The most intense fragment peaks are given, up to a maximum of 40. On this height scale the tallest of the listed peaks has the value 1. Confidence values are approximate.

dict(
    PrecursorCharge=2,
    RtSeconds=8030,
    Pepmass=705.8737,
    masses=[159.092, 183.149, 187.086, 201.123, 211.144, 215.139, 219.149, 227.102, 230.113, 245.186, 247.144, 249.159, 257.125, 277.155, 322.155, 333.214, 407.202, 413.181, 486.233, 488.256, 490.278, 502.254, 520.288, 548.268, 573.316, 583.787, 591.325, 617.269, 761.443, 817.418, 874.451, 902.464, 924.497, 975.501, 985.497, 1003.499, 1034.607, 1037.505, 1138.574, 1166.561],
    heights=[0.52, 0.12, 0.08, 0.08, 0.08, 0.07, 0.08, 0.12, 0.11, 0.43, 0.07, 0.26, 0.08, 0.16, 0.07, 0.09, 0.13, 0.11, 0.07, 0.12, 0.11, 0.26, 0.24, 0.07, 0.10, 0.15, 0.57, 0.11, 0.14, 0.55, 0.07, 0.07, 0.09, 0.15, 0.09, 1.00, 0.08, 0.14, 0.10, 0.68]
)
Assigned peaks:
245.186 → y2
407.202 → b4
520.288 → b5
591.325 → b6
817.418 → b8
1003.499 → b9
502.254 → b9 2+
1166.561 → b10
583.787 → b10 2+
573.316 → b6-H2O
985.497 → b9-H2O
975.501 → a9
1138.574 → a10
227.102 → internal PE
249.159 → internal YL-CO
277.155 → internal YL
413.181 → internal PEW
490.278 → internal PAHIA
159.092 → immonium W
First choice: TPAHIAPEWYLL
Confidence: 99%
Lower-ranked matches: none
Mods: none | Formula: C69H99N15O17 | Theoretical neutral mass: 1409.7343 Da | Error: -1.1 ppm | Matched intensity: 76% | Backbone bonds with an ion: 6 of 11 | Taxon: Aquifex aeolicus | Observed mass: 1409.733 Da | Stretches of unproven order: T1-H4, P7-E8

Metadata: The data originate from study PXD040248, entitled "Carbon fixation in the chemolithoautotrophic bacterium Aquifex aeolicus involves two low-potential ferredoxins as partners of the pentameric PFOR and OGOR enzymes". The sample material stems from Aquifex aeolicus. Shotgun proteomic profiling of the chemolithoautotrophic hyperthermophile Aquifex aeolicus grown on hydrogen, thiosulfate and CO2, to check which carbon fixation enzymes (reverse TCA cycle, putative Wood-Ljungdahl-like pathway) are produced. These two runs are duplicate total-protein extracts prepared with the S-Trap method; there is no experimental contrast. Recorded for this sample: strain: VF5; material: cells; medium: SME mineral medium with thiosulfate under H2/CO2; time: late exponential phase; extract: total protein extract (5% SDS), S-Trap digestion. Proteolysis: trypsin. Instrument: Q Exactive (fragmentation by HCD).